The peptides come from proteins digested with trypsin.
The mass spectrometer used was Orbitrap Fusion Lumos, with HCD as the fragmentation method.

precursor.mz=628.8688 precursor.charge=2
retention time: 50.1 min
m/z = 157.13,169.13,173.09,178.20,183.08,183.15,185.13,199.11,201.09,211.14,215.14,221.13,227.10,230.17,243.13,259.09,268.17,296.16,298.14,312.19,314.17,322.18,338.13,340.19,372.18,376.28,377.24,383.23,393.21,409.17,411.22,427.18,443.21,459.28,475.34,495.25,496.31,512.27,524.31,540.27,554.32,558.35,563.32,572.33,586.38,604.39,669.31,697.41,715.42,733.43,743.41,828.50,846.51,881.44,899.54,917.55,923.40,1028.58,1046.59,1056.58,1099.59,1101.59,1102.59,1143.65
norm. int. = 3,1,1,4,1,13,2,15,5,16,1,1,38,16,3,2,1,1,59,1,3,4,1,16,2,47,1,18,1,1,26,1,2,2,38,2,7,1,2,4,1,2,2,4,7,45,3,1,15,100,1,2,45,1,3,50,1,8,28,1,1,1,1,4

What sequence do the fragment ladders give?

The precursor is at m/z 628.8688, its charge is 2+, and its neutral mass is 1255.723 Da.

y series, C-terminal residue first, counted from water plus a proton (19.018):
y1 376.28: +357.26 = K(+229.16)
y2 475.34: +99.06 = V
y3 604.39: +129.05 = E
y4 733.43: +129.04 = E
y5 846.51: +113.08 = L/I
y6 917.55: +71.04 = A
y7 1046.59: +129.04 = E
y8 1143.65: +97.06 = P
Mass difference, last y ion to MH+: 113.08 = L/I

Reading the b ions from the N-terminus, with a proton (1.007) as the start:
b2 211.14: +210.13 = possibly L/I + P (order not shown)
b3 340.19: +129.05 = E
b4 411.22: +71.03 = A
b5 524.31: +113.09 = L/I

LPEAIEEVK[TMT6plex], calculated mass 1255.723 Da, is the peptide that was matched. Telling L from I takes more than these masses.

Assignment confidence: confident, 99%
Matched peaks: [(157.13, "int AI-CO"), (173.09, "int EA-CO"), (183.08, "int EA-H2O"), (183.15, "a2"), (185.13, "int AI"), (199.11, "int PE-CO"), (201.09, "int EA"), (211.14, "b2"), (215.14, "int IE-CO"), (227.10, "int PE"), (230.17, "whole tag"), (243.13, "int IE"), (259.09, "int EE"), (296.16, "int EAI-H2O"), (298.14, "int PEA"), (312.19, "a3"), (314.17, "int EAI"), (322.18, "b3-H2O"), (340.19, "b3"), (372.18, "int IEE"), (376.28, "y1"), (383.23, "a4"), (393.21, "b4-H2O"), (411.22, "b4"), (443.21, "int EAIE"), (459.28, "y6²⁺"), (475.34, "y2"), (496.31, "a5"), (524.31, "b5"), (540.27, "int PEAIE"), (563.32, "y8-H2O²⁺"), (572.33, "y8²⁺"), (586.38, "y3-H2O"), (604.39, "y3"), (669.31, "int PEAIEE"), (715.42, "y4-H2O"), (733.43, "y4"), (828.50, "y5-H2O"), (846.51, "y5"), (899.54, "y6-H2O"), (917.55, "y6"), (1028.58, "y7-H2O"), (1046.59, "y7"), (1143.65, "y8")]